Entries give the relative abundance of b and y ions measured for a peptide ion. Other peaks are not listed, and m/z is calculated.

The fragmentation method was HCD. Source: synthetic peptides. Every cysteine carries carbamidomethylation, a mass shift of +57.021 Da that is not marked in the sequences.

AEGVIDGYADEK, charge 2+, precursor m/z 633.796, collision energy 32
1. 147.113	7 y1
2. 201.087	76 b2
3. 258.108	94 b3
4. 276.155	26 y2
5. 357.177	29 b4
6. 391.182	22 y3
7. 455.711	3 y8++
8. 462.219	26 y4
9. 470.261	2 b5
10. 625.283	10 y5
11. 682.304	60 y6
12. 797.331	74 y7
13. 910.415	100 y8
14. 1009.484	7 y9
15. 1066.505	45 y10

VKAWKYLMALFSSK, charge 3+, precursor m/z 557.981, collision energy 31
1. 147.113	29 y1
2. 228.171	32 b2
3. 234.145	17 y2
4. 299.208	7 b3
5. 321.177	31 y3
6. 388.726	7 b6++
7. 445.268	10 b7++
8. 468.245	43 y4
9. 485.287	6 b4
10. 510.789	3 b8++
11. 546.307	6 b9++
12. 581.329	40 y5
13. 594.328	41 y10++
14. 613.382	8 b5
15. 652.366	77 y6
16. 687.368	19 y11++
17. 722.886	100 y12++
18. 776.445	6 b6
19. 783.407	74 y7
20. 786.934	36 y13++
21. 889.529	9 b7
22. 896.491	41 y8
23. 1059.554	48 y9
24. 1187.649	15 y10
25. 1444.766	3 y12

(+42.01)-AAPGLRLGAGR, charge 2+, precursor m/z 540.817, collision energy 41
1. 175.119	100 y1
2. 185.092	27 b2
3. 232.140	12 y2
4. 282.145	8 b3
5. 303.178	8 y3
6. 315.196	6 y6++
7. 339.166	12 b4
8. 360.199	40 y4
9. 371.738	5 y7++
10. 400.248	3 y8++
11. 448.775	64 y9++
12. 473.283	41 y5
13. 484.293	14 y10++
14. 608.352	5 b6
15. 721.436	1 b7
16. 778.457	1 b8
17. 799.490	1 y8
18. 849.494	1 b9

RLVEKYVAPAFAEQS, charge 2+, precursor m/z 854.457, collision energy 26
1. 234.108	28 y2
2. 363.151	11 y3
3. 498.303	11 b4
4. 564.332	6 b10++
5. 581.257	11 y5
6. 626.398	11 b5
7. 637.866	28 b11++
8. 673.385	39 b12++
9. 737.906	72 b13++
10. 749.346	61 y7
11. 789.462	11 b6
12. 801.936	100 b14++
13. 820.384	28 y8
14. 888.530	50 b7
15. 959.567	89 b8
16. 1127.657	17 b10
17. 1274.726	17 b11
18. 1345.763	17 b12
19. 1474.805	22 b13

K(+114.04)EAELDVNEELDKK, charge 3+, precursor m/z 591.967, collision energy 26
1. 147.113	12 y1
2. 275.208	54 y2
3. 286.637	2 b4++
4. 316.684	3 y5++
5. 372.188	26 b2
6. 381.206	5 y6++
7. 390.235	11 y3
8. 400.693	17 b6++
9. 438.227	33 y7++
10. 443.225	11 b3
11. 450.227	6 b7++
12. 487.761	56 y8++
13. 503.319	18 y4
14. 507.249	7 b8++
15. 545.275	11 y9++
16. 571.770	13 b9++
17. 572.267	35 b4
18. 601.817	15 y10++
19. 632.361	33 y5
20. 636.291	7 b10++
21. 666.338	11 y11++
22. 685.352	20 b5
23. 692.833	3 b11++
24. 701.857	77 y12++
25. 750.347	9 b12++
26. 761.404	34 y6
27. 766.378	21 y13++
28. 800.378	100 b6
29. 814.394	3 b13++
30. 875.447	53 y7
31. 899.447	27 b7
32. 974.515	8 y8
33. 1013.490	7 b8
34. 1089.542	5 y9
35. 1142.532	2 b9
36. 1202.626	2 y10
37. 1271.575	3 b10

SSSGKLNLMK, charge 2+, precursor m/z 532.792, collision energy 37
1. 147.113	100 y1
2. 175.071	55 b2
3. 262.103	1 b3
4. 278.153	64 y2
5. 319.125	2 b4
6. 337.677	3 b7++
7. 373.733	7 y6++
8. 391.237	19 y3
9. 394.219	1 b8++
10. 402.244	21 y7++
11. 445.760	48 y8++
12. 447.220	10 b5
13. 489.276	33 y9++
14. 505.280	37 y4
15. 560.304	20 b6
16. 618.364	58 y5
17. 674.347	45 b7
18. 746.459	15 y6
19. 787.431	33 b8
20. 803.481	40 y7
21. 890.513	50 y8
22. 918.471	5 b9
23. 977.545	6 y9

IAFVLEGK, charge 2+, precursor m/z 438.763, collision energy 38
1. 147.113	19 y1
2. 185.128	40 b2
3. 204.134	100 y2
4. 332.197	4 b3
5. 333.177	59 y3
6. 431.265	7 b4
7. 446.261	77 y4
8. 545.329	31 y5
9. 692.398	18 y6
10. 763.435	14 y7

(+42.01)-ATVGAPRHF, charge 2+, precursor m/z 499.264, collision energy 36
1. 166.086	1 y1
2. 215.103	27 b2
3. 278.653	4 y4++
4. 303.145	9 y2
5. 314.171	9 b3
6. 342.682	3 y6++
7. 371.193	8 b4
8. 392.217	4 y7++
9. 442.230	2 b5
10. 459.246	2 y3
11. 539.282	7 b6
12. 556.299	29 y4
13. 627.336	11 y5
14. 684.358	100 y6
15. 695.383	2 b7
16. 783.426	17 y7
17. 884.474	3 y8

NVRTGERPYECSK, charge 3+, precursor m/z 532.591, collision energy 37
1. 147.113	29 y1
2. 214.119	8 b2
3. 234.145	19 y2
4. 370.220	8 b3
5. 392.171	9 y6++
6. 394.175	17 y3
7. 407.220	34 b7++
8. 455.746	3 b8++
9. 470.221	3 y7++
10. 523.218	6 y4
11. 528.289	3 b5
12. 537.278	21 b9++
13. 563.253	8 y9++
14. 601.799	100 b10++
15. 613.777	20 y10++
16. 657.331	16 b6
17. 681.815	32 b11++
18. 686.281	9 y5
19. 691.828	3 y11++
20. 725.331	27 b12++
21. 783.334	23 y6
22. 813.433	2 b7
23. 939.435	1 y7
24. 1125.499	1 y9

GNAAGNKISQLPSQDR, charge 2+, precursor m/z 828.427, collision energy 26
1. 602.289	100 y5
2. 726.389	50 b8
3. 930.464	100 y8
4. 1043.548	50 y9
5. 1054.564	50 b11